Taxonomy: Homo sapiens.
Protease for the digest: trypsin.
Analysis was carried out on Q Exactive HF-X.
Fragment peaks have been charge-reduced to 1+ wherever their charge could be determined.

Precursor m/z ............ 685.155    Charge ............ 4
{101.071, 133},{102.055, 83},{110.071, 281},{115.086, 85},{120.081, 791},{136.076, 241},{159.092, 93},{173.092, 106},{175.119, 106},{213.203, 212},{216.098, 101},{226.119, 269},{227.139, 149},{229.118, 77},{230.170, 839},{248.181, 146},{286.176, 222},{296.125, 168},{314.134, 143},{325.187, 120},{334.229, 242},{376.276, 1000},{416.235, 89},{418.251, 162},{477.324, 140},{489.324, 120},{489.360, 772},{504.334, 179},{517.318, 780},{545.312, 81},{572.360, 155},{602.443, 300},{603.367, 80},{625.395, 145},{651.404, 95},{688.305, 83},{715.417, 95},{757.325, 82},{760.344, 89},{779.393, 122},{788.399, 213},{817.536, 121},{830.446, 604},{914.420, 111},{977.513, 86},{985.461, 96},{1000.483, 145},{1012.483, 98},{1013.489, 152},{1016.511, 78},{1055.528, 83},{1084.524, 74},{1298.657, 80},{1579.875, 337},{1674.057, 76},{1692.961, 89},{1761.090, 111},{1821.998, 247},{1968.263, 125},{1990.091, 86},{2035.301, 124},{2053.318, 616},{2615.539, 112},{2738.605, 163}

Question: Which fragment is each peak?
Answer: 376.276 (y1); 489.360 (y2); 602.443 (y3); 817.536 (y5); 1674.057 (y11); 1761.090 (y12); 418.251 (b2); 517.318 (b3); 715.417 (b5); 830.446 (b6); 977.513 (b7); 1579.875 (b11); 1692.961 (b12); 1821.998 (b13); 1990.091 (b15-H2O); 489.324 (a3); 216.098 (int SQ); 229.118 (int EV); 296.125 (int PTD-H2O); 314.134 (int PTD); 603.367 (int SSAK(tmt)); 101.071 (imm. Q); 102.055 (imm. E); 120.081 (imm. F); 230.170 (cleaved tag)

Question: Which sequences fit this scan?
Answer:
- (tmt)-STVPTDFSSAK(tmt)IEVSQLLK(tmt)	0.99

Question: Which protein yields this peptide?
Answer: Leukocyte surface antigen CD47 (CD47, Q08722), residues 75 to 93.